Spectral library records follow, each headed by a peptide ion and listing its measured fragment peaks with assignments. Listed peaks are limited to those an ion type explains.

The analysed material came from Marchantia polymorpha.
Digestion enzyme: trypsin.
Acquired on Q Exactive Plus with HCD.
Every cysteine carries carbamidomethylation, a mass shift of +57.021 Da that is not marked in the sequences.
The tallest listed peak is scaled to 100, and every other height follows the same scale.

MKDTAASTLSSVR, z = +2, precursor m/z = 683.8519
[104.0527, 12] (imm M)
[175.1187, 15] (y1)
[216.1341, 11] (int. KD-CO)
[244.1284, 11] (int. KD)
[260.1412, 22] (b2)
[359.1517, 7] (int. DTAA)
[361.2131, 6] (y3)
[375.1672, 22] (b3)
[561.3386, 7] (y5)
[618.3320, 36] (y12^2)
[662.3817, 9] (y6)
[674.8464, 18] (precursor-H2O^2)
[749.4125, 32] (y7)
[820.4525, 55] (y8)
[891.4833, 42] (y9)
[992.5333, 45] (y10)
[1107.5604, 100] (y11)
[1235.6444, 11] (y12)
Chance of being right: 0.99

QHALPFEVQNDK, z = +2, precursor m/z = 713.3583
[110.0713, 10] (imm H)
[120.0805, 3] (imm F)
[129.1024, 14] (y1-H2O)
[130.0856, 4] (y1-NH3)
[147.1117, 6] (y1)
[228.1325, 5] (int. VQ)
[248.1139, 20] (b2-H2O)
[249.0972, 39] (b2-NH3)
[262.1376, 5] (y2)
[266.1236, 21] (b2)
[319.1502, 14] (b3-H2O)
[320.1341, 65] (b3-NH3)
[337.1609, 21] (b3)
[359.1544, 4] (y3-NH3)
[374.1706, 4] (int. PFE)
[376.1796, 5] (y3)
[432.2345, 17] (b4-H2O)
[433.2167, 23] (b4-NH3)
[450.2435, 8] (b4)
[486.2272, 5] (y4-H2O)
[487.2129, 7] (y4-NH3)
[488.7364, 3] (y8^2)
[504.2390, 11] (y4)
[601.2938, 5] (int. PFEVQ)
[603.3132, 13] (y5)
[649.3261, 8] (y11^2)
[704.3519, 49] (precursor-H2O^2)
[715.3350, 3] (int. PFEVQN)
[732.3402, 5] (y6)
[805.3918, 5] (b7-H2O)
[879.4224, 4] (y7)
[904.4573, 5] (b8-H2O)
[959.4385, 6] (y8-NH3)
[976.4711, 100] (y8)
[1089.5481, 19] (y9)
[1160.5953, 23] (y10)
Chance of being right: 0.99

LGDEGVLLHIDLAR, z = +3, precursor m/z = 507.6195
[102.0552, 8] (imm E)
[110.0715, 18] (imm H)
[129.1022, 11] (int. GV-CO)
[143.1178, 24] (a2)
[157.0970, 4] (int. GV)
[171.1125, 37] (b2)
[173.0555, 17] (int. GD)
[175.1189, 19] (y1)
[187.0713, 13] (int. EG)
[217.0816, 8] (int. DE-CO)
[223.1553, 4] (int. LH-CO)
[245.0761, 16] (int. DE)
[251.1503, 6] (int. LH)
[270.1808, 12] (int. GVL)
[286.1390, 34] (b3)
[302.0974, 27] (int. GDE)
[359.1193, 14] (int. GDEG)
[359.2395, 33] (y3)
[362.7077, 44] (y6^2)
[364.2339, 6] (int. LLH)
[399.2231, 4] (int. EGVL)
[401.1671, 9] (int. DEGV)
[419.2498, 23] (y7^2)
[474.2652, 31] (y4)
[475.7924, 30] (y8^2)
[525.3266, 7] (y9^2)
[543.2790, 6] (a6)
[553.2576, 5] (b6-H2O)
[553.8371, 39] (y10^2)
[571.2701, 10] (b6)
[587.3505, 50] (y5)
[609.3535, 12] (y11-H2O^2)
[618.3585, 22] (y11^2)
[675.8715, 22] (y12^2)
[695.3796, 6] (y13-H2O^2)
[704.3824, 68] (y13^2)
[724.4088, 100] (y6)
[837.4924, 61] (y7)
[950.5779, 59] (y8)
[1106.6652, 8] (y10)
Chance of being right: 0.99